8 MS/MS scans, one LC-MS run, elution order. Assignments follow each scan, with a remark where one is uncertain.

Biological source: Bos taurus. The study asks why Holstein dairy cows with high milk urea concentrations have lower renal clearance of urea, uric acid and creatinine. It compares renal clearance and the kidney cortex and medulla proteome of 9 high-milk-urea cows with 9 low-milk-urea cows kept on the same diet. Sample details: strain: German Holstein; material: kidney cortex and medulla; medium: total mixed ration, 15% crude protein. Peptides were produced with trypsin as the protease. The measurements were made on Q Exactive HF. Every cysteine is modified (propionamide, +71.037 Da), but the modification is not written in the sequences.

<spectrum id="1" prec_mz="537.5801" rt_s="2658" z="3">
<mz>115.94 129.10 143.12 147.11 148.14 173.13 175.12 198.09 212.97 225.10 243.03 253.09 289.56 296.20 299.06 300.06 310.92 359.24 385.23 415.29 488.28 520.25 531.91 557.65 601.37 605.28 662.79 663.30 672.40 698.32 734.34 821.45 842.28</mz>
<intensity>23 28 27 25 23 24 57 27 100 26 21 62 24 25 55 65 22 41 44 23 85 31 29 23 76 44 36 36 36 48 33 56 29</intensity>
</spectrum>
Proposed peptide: GSAADSEDSPAIEAIR, carrying a sodium ion in place of a proton (+21.982 Da) at an undetermined site (confidence 90%)
Labelled peaks: {"y1 +R": 175.12, "y3 +AI": 359.24, "y4 +E": 488.28, "y5 +I": 601.37, "y6 +A": 672.40, "y7++ +P": 385.23, "y11++": 605.28, "y12++ +D": 662.79, "y13++ +A": 698.32, "b9": 842.28, "b3-H2O": 198.09, "precursor-NH3+++": 531.91}

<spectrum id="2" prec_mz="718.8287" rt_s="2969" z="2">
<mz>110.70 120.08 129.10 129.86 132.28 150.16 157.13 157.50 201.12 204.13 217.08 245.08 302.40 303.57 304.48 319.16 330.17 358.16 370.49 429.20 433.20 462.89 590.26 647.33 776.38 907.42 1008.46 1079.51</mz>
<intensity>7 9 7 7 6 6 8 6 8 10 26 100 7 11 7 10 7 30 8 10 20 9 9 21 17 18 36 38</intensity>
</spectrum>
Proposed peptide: DEIATMETINN(+0.98)GK (confidence 98%)
Labelled peaks: {"y2 +GK": 204.13, "y3 +N(+0.98)": 319.16, "y4 +N": 433.20, "y6 +TI": 647.33, "y7 +E": 776.38, "y8 +M": 907.42, "y9 +T": 1008.46, "y10 +A": 1079.51, "b2 +DE": 245.08, "b3 +I": 358.16, "b4 +A": 429.20, "y1-H2O": 129.10, "a2": 217.08, "a3": 330.17}

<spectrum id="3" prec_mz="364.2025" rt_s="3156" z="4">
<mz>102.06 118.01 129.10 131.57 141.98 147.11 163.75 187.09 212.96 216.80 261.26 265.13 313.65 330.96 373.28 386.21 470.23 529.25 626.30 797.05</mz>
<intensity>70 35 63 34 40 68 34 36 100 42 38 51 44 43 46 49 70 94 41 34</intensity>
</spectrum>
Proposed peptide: AWRDPEEPVLLK with an M+1 precursor (confidence 75%)
Labelled peaks: {"y1 +K": 147.11, "y3 +LL": 373.28, "b4": 529.25, "b4++": 265.13, "b5 +P": 626.30, "b5++": 313.65, "y1-H2O": 129.10, "imm(E)": 102.06}

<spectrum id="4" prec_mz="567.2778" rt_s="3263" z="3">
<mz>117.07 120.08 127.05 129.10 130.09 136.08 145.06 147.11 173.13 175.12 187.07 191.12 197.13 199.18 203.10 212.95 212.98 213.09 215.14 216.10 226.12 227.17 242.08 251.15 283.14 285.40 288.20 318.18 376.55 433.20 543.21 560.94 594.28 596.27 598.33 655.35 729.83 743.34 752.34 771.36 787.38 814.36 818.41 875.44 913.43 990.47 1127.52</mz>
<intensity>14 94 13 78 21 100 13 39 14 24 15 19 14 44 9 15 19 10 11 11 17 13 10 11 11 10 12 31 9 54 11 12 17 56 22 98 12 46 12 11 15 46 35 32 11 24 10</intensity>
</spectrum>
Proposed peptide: LITNSEEVAFYN(+0.98)GNK (confidence 98%)
Labelled peaks: {"y1 +K": 147.11, "y3 +GN": 318.18, "y4 +N(+0.98)": 433.20, "y5 +Y": 596.27, "y6 +F": 743.34, "y7 +A": 814.36, "y8 +V": 913.43, "b2 +LI": 227.17, "b7": 787.38, "y1-H2O": 129.10, "y1-NH3": 130.09, "a2": 199.18, "internal IT-H2O": 197.13, "internal IT": 215.14, "internal TN": 216.10, "imm(F)": 120.08, "imm(Y)": 136.08}

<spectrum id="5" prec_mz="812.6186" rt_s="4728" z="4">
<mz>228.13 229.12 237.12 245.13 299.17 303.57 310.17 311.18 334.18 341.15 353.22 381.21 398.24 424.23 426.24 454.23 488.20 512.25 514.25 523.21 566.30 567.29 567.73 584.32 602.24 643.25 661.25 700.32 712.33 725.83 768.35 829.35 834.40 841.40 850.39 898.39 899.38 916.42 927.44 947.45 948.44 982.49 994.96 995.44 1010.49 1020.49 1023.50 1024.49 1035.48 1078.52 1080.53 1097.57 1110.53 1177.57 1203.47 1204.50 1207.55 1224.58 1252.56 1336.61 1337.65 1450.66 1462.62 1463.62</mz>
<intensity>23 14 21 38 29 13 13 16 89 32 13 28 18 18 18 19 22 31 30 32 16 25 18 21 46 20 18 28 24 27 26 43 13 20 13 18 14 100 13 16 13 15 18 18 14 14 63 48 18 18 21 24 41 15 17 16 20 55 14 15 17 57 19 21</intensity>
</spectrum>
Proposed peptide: DSFHSSPASM(+15.99)ASLQPTSSDIYRDPFGNPFA with an M+2 precursor (confidence 90%)
Labelled peaks: {"y2 +FA": 237.12, "y3 +P": 334.18, "y9": 1020.49, "y25++": 1336.61, "b6": 661.25, "b8 +PA": 829.35, "b11++ +SM(+15.99)A": 567.73, "b14 +SLQ": 1462.62, "y17-H2O++": 947.45, "b6-H2O": 643.25, "b10-H2O++": 523.21, "b12-H2O": 1203.47, "b12-H2O++": 602.24, "internal SLQP": 426.24, "b14 isotope": 1463.62}

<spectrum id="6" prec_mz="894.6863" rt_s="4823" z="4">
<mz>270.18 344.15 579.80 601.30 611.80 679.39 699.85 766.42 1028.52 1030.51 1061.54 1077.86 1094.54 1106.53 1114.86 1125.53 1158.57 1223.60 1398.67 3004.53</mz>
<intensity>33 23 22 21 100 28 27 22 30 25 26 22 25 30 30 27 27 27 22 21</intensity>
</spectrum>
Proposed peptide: SQQSDEEPVATSQLLKPHTTSSPPDM(+15.99)SPFFLR with an M+2 precursor (confidence 55%)
Labelled peaks: {"y5": 679.39, "y6 +S": 766.42, "y9 +PDM(+15.99)": 1125.53, "y10++ +P": 611.80, "b3 +SQQ": 344.15, "y9-CH4SO": 1061.54, "y18-H2O++": 1028.52, "b19-NH3++": 1030.51}

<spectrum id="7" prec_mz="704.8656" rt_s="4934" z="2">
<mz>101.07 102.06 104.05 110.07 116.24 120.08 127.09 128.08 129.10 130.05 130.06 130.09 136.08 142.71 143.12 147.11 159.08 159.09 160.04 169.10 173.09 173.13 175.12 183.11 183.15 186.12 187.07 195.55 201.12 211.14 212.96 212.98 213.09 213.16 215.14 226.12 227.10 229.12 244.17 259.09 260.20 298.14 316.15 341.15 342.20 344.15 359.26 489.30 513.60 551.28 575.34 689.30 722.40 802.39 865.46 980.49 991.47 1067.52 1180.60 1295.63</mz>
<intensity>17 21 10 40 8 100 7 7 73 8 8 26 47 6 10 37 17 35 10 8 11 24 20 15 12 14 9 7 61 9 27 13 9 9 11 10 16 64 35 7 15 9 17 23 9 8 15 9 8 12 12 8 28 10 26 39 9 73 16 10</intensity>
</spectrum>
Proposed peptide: LDISDE(+14.02)FSEVIK (confidence 90%)
Labelled peaks: {"y1 +K": 147.11, "y2 +I": 260.20, "y3 +V": 359.26, "y5 +SE": 575.34, "y6 +F": 722.40, "y7 +E(+14.02)": 865.46, "y8 +D": 980.49, "y9 +S": 1067.52, "y10 +I": 1180.60, "y11 +D": 1295.63, "b2 +LD": 229.12, "b3 +I": 342.20, "y1-H2O": 129.10, "y1-NH3": 130.09, "a2": 201.12, "internal VI": 213.16, "internal DE(+14.02)": 259.09, "internal DIS": 316.15, "imm(E)": 102.06, "imm(F)": 120.08}

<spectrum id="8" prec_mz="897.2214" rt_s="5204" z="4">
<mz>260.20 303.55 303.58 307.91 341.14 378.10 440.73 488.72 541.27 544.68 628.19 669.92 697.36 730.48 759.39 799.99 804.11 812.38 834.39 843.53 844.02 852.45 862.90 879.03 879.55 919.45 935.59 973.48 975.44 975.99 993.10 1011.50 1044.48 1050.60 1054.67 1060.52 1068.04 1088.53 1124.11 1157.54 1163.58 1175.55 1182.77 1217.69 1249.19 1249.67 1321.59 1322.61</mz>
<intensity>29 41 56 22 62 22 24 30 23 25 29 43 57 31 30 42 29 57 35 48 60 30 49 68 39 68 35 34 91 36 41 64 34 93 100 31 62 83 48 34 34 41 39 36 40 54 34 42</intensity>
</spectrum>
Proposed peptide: DPGADKIDYISYM(+15.99)DDLASFIGVKPNIPLLFIK with an M+1 precursor (confidence 99%)
Labelled peaks: {"y2 +IK": 260.20, "y6": 730.48, "y9 +PNI": 1054.67, "y10 +K": 1182.77, "y12++ +GV": 669.92, "y14++ +FI": 799.99, "y15++ +S": 843.53, "y16++ +A": 879.03, "y17++ +L": 935.59, "y18++ +D": 993.10, "y19++ +D": 1050.60, "y20++ +M(+15.99)": 1124.11, "y21+++ +Y": 804.11, "y22++ +S": 1249.19, "b4": 341.14, "b7 +DKI": 697.36, "b8 +D": 812.38, "b9 +Y": 975.44, "b10 +I": 1088.53, "b11 +S": 1175.55, "b11-H2O": 1157.54, "b12-NH3": 1321.59, "a10": 1060.52, "internal M(+15.99)DD": 378.10}